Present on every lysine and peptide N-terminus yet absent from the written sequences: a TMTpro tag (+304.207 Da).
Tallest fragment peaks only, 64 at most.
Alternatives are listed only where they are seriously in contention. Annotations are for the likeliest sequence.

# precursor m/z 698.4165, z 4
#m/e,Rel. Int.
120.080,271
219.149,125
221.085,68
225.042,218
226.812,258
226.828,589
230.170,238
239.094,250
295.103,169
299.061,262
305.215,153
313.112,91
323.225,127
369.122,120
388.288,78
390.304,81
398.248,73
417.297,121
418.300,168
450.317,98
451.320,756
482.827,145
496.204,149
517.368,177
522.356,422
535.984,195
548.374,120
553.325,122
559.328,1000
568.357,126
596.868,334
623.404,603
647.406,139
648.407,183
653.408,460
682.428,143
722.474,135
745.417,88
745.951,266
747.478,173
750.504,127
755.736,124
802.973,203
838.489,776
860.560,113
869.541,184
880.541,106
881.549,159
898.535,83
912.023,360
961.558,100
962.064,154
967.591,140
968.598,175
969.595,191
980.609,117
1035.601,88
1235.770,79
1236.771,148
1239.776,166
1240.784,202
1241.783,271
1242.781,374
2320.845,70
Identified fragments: y1 (451.320); y2 (522.356); y3 (623.404); y4 (722.474); y5 (869.541); b4++ (482.827); b6++ (568.357); b7++ (596.868); b8++ (653.408); b10++ (745.951); b11++ (802.973); b12++ (838.489); b13++ (912.023); b14++ (961.558); imm(F) (120.080); tag ion (305.215); b14++ isotope (962.064)
Proposed peptide: AGKVGNGIGQNAFVFVTAK, 99%
Mods: only the fixed ones
Chemical formula: C109[13C]21H211N27[15N]6O33
Monoisotopic mass: 2789.6374 Da
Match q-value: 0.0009
Measured neutral mass: 2789.637 Da
Order taken from the database: A1-V4, G5-N6, G9-Q10

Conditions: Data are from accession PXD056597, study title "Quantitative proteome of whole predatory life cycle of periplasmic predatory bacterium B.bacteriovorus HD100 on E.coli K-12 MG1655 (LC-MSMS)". Source organism: Bdellovibrio bacteriovorus HD100. Experimental condition: strain: HD100 and K-12 MG1655; material: cell pellet; genotype: wild type; medium: Ca/HEPES buffer. Digestion of the proteins employed trypsin. Mass spectrometer used: Orbitrap Fusion Lumos.